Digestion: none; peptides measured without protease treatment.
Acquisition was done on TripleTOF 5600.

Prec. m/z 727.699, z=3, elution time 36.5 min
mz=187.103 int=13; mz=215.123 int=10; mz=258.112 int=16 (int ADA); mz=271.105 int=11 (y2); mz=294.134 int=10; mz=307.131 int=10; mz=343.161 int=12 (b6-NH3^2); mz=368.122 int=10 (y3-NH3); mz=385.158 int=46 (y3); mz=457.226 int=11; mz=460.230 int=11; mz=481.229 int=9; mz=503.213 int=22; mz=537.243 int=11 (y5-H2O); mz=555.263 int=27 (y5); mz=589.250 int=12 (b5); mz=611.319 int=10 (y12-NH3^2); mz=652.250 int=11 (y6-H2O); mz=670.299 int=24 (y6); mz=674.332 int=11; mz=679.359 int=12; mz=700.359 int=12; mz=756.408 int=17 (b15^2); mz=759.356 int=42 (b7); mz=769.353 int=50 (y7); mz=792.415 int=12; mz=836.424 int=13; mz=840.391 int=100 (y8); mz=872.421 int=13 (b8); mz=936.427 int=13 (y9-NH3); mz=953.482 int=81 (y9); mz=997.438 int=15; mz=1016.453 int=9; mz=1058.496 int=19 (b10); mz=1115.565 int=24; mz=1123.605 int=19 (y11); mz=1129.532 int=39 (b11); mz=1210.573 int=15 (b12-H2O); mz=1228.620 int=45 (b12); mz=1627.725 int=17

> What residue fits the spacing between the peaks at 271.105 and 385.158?
Measured gap 114.053 versus residue mass 114.043: a match to asparagine (N).

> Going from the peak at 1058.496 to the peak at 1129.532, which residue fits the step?
For a gap of 71.036, the match is alanine (A), with residue mass 71.037.

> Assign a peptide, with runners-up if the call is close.
DKDTELGIADAVIAVDGINHD
Probability correct: 0.99